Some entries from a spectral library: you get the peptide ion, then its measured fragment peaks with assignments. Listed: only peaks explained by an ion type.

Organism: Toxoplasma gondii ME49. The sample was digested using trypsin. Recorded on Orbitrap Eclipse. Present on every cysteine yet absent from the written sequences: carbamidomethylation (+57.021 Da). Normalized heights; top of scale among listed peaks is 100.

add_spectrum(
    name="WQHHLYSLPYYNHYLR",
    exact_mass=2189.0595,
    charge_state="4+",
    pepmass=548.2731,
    ions=[(110.071, 45, "imm(H)"), (136.075, 99, "imm(Y)"), (159.091, 59, "imm(W)"), (173.128, 26, "internal-SL-CO"), (175.119, 48, "y1"), (201.124, 43, "internal-SL"), (233.127, 46, "internal-PY-CO"), (261.123, 27, "internal-PY"), (451.269, 40, "y3"), (468.215, 24, "b7-NH3 2+"), (514.750, 24, "y7 2+"), (544.016, 24, "prec-NH3 4+"), (563.276, 100, "y8 2+"), (572.240, 24, "b4-NH3"), (580.295, 28, "y13 3+"), (588.321, 49, "y4"), (685.336, 21, "y5-NH3"), (702.366, 51, "y5"), (865.437, 39, "y6"), (1125.550, 59, "y8")]
)
Posterior probability: 99%

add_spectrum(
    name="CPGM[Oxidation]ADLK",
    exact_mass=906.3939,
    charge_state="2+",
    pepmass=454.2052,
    ions=[(84.080, 60, "imm(K-NH3)"), (86.096, 86, "imm(L/I)"), (129.102, 95, "y1-H2O"), (130.086, 36, "y1-NH3"), (133.043, 58, "a1"), (147.113, 80, "y1"), (155.081, 8, "internal-PG"), (230.095, 13, "a2"), (242.186, 9, "y2-H2O"), (260.197, 100, "y2"), (302.119, 7, "internal-PGM[Oxidation]"), (315.112, 16, "b3"), (342.189, 22, "y7-CH4SO 2+"), (374.189, 35, "y7 2+"), (375.228, 11, "y3"), (422.206, 9, "prec-CH4SO 2+"), (445.201, 17, "prec-H2O 2+"), (446.265, 19, "y4"), (462.147, 11, "b4"), (488.180, 25, "internal-PGM[Oxidation]AD"), (529.295, 10, "y5-CH4SO"), (584.210, 17, "b6-CH4SO"), (586.319, 46, "y6-CH4SO"), (593.292, 8, "y5"), (630.197, 15, "b6-H2O"), (648.213, 16, "b6"), (650.316, 50, "y6"), (683.374, 31, "y7-CH4SO"), (747.371, 30, "y7")]
)
Posterior probability: 99%

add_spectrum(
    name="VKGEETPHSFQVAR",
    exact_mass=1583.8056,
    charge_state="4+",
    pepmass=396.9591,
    ions=[(101.071, 8, "imm(Q)"), (110.071, 35, "imm(H)"), (120.080, 100, "imm(F)"), (158.092, 14, "y1-NH3"), (175.119, 50, "y1"), (187.072, 8, "internal-GE"), (228.171, 10, "b2"), (229.129, 15, "y2-NH3"), (235.119, 39, "internal-PH"), (246.156, 76, "y2"), (345.225, 53, "y3"), (414.215, 13, "y7-NH3 2+"), (422.727, 10, "y7 2+"), (439.723, 9, "b8 2+"), (456.257, 29, "y4-NH3"), (462.738, 10, "y8-NH3 2+"), (474.235, 14, "b9-H2O 2+"), (483.240, 10, "b9 2+"), (525.271, 7, "b5-H2O"), (603.325, 7, "y5-NH3"), (690.360, 35, "y6-NH3"), (707.385, 19, "y6"), (844.440, 7, "y7")]
)
Posterior probability: 98%

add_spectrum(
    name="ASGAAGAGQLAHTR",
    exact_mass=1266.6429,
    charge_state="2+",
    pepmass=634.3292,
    ions=[(159.076, 5, "b2"), (175.119, 10, "y1"), (198.087, 16, "b3-H2O"), (216.098, 8, "b3"), (259.139, 15, "y2-NH3"), (269.123, 5, "b4-H2O"), (276.166, 9, "y2"), (287.135, 18, "b4"), (358.174, 7, "b5"), (413.227, 16, "y3"), (415.194, 6, "b6"), (484.265, 21, "y4"), (491.267, 18, "y10 2+"), (555.297, 15, "y12 2+"), (597.349, 15, "y5"), (598.815, 14, "y13 2+"), (625.332, 20, "prec-H2O 2+"), (725.411, 10, "y6"), (782.431, 57, "y7"), (853.465, 25, "y8"), (893.460, 7, "y9-NH3"), (910.488, 100, "y9"), (981.526, 55, "y10"), (1052.578, 8, "y11")]
)
Posterior probability: 99%

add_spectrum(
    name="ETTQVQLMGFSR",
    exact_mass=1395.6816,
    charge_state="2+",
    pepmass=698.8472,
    ions=[(101.071, 5, "imm(Q)"), (102.054, 1, "a1"), (120.081, 2, "imm(F)"), (175.119, 5, "y1"), (200.139, 3, "internal-QV-CO"), (203.103, 4, "a2"), (212.103, 6, "internal-TQ-H2O"), (213.087, 9, "b2-H2O"), (228.134, 4, "internal-QV"), (230.113, 16, "internal-TQ"), (231.098, 4, "b2"), (262.150, 5, "y2"), (313.151, 5, "internal-TTQ-H2O"), (314.135, 6, "b3-H2O"), (329.182, 5, "internal-TQV"), (331.161, 8, "internal-TTQ"), (409.218, 2, "y3"), (410.711, 2, "y7-H2O 2+"), (442.194, 14, "b4-H2O"), (460.209, 7, "b4"), (466.242, 30, "y4"), (524.277, 3, "y9-H2O 2+"), (541.263, 10, "b5-H2O"), (559.276, 3, "b5"), (597.283, 37, "y5"), (710.367, 37, "y6"), (820.417, 5, "y7-H2O"), (821.402, 12, "y7-NH3"), (838.425, 100, "y7"), (937.495, 70, "y8"), (1048.525, 8, "y9-NH3"), (1065.554, 24, "y9"), (1166.600, 17, "y10")]
)
Posterior probability: 99%